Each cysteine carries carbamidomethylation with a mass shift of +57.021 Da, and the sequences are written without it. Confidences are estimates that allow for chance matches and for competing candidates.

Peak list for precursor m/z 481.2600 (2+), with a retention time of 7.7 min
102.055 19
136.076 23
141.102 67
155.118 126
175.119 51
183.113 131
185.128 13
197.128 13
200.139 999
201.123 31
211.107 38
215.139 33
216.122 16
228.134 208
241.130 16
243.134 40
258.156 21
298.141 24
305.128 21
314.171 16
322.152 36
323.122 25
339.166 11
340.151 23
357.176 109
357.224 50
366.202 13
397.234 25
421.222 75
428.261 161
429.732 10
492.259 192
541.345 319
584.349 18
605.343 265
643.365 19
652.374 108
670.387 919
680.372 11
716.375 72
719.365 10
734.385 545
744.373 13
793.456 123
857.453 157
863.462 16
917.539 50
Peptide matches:
#1 NIELAVM[Oxidation]R 0.99
PTMs: oxidation on M7 | Error: -0.8 ppm | Bond coverage: 6 of 7 | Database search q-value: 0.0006 | Measured neutral mass: 960.505 Da | Order taken from the database: N1-I2
What each peak is:
- 102.055: imm. E
- 175.119: y1
- 185.128: LA internal
- 200.139: a2
- 211.107: b2-NH3
- 215.139: IE-CO internal
- 228.134: b2
- 243.134: IE internal
- 258.156: y2-CH4SO
- 305.128: y2-NH3
- 314.171: ELA internal
- 322.152: y2
- 339.166: b3-H2O
- 340.151: b3-NH3
- 357.176: b3
- 357.224: y3-CH4SO
- 421.222: y3
- 428.261: y4-CH4SO
- 492.259: y4
- 541.345: y5-CH4SO
- 605.343: y5
- 670.387: y6-CH4SO
- 716.375: y6-H2O
- 734.385: y6

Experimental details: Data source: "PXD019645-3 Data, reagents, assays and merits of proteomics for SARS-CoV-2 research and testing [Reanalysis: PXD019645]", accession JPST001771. The sample: material: cells. Digestion of the proteins employed trypsin. Which instrument? Orbitrap Fusion Lumos.